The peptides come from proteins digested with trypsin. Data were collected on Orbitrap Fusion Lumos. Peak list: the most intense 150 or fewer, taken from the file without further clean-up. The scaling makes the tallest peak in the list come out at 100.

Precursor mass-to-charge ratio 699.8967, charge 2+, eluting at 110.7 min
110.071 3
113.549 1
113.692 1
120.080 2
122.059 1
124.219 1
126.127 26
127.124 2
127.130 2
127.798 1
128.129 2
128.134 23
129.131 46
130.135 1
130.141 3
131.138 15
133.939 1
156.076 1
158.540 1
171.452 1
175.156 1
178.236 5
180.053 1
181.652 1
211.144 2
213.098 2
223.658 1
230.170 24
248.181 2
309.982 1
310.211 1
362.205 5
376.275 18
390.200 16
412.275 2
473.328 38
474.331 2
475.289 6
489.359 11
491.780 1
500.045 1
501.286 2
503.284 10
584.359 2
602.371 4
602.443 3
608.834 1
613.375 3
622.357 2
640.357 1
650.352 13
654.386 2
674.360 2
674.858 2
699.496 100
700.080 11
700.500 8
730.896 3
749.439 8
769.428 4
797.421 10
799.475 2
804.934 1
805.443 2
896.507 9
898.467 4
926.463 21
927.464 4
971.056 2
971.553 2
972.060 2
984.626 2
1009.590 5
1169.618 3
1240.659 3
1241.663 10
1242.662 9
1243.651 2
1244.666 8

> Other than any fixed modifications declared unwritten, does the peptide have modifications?
Reportable modification: yes; a TMT 6/10/11-plex tag on the N-terminus, carbamidomethylation on C1 and a TMT 6/10/11-plex tag on K7.

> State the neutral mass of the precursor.
Neutral mass: 1397.779 Da; formula: (m/z − 1.00728) × 2.

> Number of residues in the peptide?
It contains 7 residues.

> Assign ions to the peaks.
* 376.275 = y1 +K[+229.1629]
* 473.328 = y2 +P
* 602.371 = y3 +E
* 749.439 = y4 +F
* 896.507 = y5 +F
* 1009.590 = y6 +I
* 390.200 = b1 +[+229.1629]-C[+57.0215]
* 503.284 = b2 +I
* 650.352 = b3 +F
* 797.421 = b4 +F
* 926.463 = b5 +E
* 584.359 = y3-H2O
* 362.205 = a1
* 475.289 = a2
* 622.357 = a3
* 769.428 = a4
* 898.467 = a5
* 120.080 = immonium F
* 230.170 = cleaved tag
* 126.127 = tag reporter
* 127.124 = tag reporter
* 127.130 = tag reporter
* 128.129 = tag reporter
* 128.134 = tag reporter
* 129.131 = tag reporter
* 130.135 = tag reporter
* 130.141 = tag reporter
* 131.138 = tag reporter
* 474.331 = y2 iso1
* 927.464 = b5 iso1

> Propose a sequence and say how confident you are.
#1 [+229.1629]-C[+57.0215]IFFEPK[+229.1629] [almost certain]

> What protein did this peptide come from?
3-methyl-2-oxobutanoate dehydrogenase (2-methylpropanoyl-transferring) (BCKDHB, A0ABI7XGS7), residues 271 to 277.

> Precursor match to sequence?
The computed m/z is 699.8964; the error is therefore +0.4 ppm.